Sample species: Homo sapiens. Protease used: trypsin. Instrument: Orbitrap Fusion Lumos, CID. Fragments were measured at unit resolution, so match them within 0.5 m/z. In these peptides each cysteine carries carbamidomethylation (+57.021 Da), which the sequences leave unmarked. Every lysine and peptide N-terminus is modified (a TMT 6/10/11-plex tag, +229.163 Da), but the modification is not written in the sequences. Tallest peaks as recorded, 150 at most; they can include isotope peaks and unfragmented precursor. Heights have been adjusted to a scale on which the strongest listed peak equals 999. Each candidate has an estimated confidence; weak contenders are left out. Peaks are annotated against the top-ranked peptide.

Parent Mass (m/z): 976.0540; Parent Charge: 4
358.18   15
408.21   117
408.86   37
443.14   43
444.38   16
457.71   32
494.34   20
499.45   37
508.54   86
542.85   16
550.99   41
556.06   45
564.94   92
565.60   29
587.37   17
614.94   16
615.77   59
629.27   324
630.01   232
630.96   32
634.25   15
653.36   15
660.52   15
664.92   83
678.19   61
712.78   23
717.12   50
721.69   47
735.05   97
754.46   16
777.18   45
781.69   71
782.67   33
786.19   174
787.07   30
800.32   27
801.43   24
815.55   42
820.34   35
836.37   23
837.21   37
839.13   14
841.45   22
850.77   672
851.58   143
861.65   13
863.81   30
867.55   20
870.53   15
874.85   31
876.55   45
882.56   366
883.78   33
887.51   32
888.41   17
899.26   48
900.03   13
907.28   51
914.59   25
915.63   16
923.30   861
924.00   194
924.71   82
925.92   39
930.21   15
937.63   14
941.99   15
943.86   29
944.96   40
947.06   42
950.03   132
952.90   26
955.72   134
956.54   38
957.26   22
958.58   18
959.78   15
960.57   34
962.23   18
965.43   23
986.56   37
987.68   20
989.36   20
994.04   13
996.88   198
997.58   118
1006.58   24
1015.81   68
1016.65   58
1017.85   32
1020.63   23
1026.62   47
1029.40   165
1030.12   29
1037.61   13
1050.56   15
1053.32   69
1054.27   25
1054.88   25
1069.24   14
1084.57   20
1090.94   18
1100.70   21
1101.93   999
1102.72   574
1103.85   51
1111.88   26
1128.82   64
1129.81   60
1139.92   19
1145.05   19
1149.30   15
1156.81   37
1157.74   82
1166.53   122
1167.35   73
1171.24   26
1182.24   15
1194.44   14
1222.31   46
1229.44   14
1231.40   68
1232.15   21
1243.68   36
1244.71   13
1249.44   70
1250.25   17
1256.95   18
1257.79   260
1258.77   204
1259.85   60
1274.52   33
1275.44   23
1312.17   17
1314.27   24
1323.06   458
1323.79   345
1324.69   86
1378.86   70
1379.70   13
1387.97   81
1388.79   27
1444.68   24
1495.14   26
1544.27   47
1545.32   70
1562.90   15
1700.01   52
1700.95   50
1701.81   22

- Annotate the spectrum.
  * 887.51 = y6
* 986.56 = y7 +V
* 1156.81 = y9 +GI
* 923.30 = y15++
* 664.92 = y16+++ +F
* 1053.32 = y17++ +L
* 1101.93 = y18++ +P
* 735.05 = y18+++
* 1166.53 = y19++ +E
* 1323.06 = y22++ +PSE
* 882.56 = y22+++
* 815.55 = b3 +KLD
* 408.21 = b3++
* 914.59 = b4 +V
* 508.54 = b5++ +T
* 1128.82 = b6 +I
* 564.94 = b6++
* 1257.79 = b7 +E
* 629.27 = b7++
* 786.19 = b10++ +PSE
* 1700.01 = b11 +E
* 850.77 = b11++
* 955.72 = b13++ +PL
* 1029.40 = b14++ +F
* 997.58 = b5-H2O
* 996.88 = y16++ or y25+++
* 888.41 = y6 isotope
* 915.63 = b4 isotope
* 987.68 = y7 isotope
* 1258.77 = b7 isotope
* 1700.95 = b11 isotope

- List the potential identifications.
  KLDVTIEPSEEPLFPADELYGIVGANLKR, probability 0.99

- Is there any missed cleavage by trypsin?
  Yes, 2: after K1 and K28.

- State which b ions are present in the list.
  b3, b4, b5, b6, b7, b10, b11, b13 and b14.

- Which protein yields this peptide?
  Methylcrotonoyl-CoA carboxylase beta chain, mitochondrial (MCCC2, Q9HCC0), residues 299 to 327.

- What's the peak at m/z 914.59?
  m/z 914.59 is b4: the first 4 residues (KLDV), charge 1+.